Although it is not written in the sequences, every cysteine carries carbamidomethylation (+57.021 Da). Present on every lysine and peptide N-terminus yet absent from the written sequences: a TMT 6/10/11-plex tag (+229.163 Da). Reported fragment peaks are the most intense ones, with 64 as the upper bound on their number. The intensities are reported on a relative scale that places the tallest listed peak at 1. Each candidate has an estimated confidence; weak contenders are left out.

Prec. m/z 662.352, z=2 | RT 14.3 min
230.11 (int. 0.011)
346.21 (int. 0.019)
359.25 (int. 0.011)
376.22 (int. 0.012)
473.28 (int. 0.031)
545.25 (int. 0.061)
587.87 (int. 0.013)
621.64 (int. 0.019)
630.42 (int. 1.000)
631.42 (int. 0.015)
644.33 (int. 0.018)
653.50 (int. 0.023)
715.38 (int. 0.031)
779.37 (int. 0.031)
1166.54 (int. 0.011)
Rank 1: EADM(+15.99)QQK (prob. 0.90)
Modifications: oxidation on M4; Chemical formula: C49[13C]8H96N12[15N]2O19S; Explained intensity: 10%; Protein: Cytoplasmic dynein 1 intermediate chain 1 (Dync1i1, O88485); Protein positions: 36-42; Observed mass: 1322.689 Da; Stretches of unproven order: E1-D3, M4-Q6
Fragment annotation:
230.11 (int. 0.011) <unknown>
346.21 (int. 0.019) <unknown>
359.25 (int. 0.011) <unknown>
376.22 (int. 0.012) <y1>
473.28 (int. 0.031) <unknown>
545.25 (int. 0.061) <b3>
587.87 (int. 0.013) <unknown>
621.64 (int. 0.019) <unknown>
630.42 (int. 1.000) <unknown>
631.42 (int. 0.015) <unknown>
644.33 (int. 0.018) <unknown>
653.50 (int. 0.023) <parent-H2O++>
715.38 (int. 0.031) <unknown>
779.37 (int. 0.031) <y4>
1166.54 (int. 0.011) <unknown>

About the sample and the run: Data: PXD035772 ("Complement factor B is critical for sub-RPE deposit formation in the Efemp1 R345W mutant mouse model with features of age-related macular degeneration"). The sample was prepared from Mus musculus. Peptides were generated by digestion with trypsin. Instrument used: Orbitrap Fusion Lumos. Fragmentation used: CID. Fragments were measured at unit resolution, so match them within 0.5 m/z.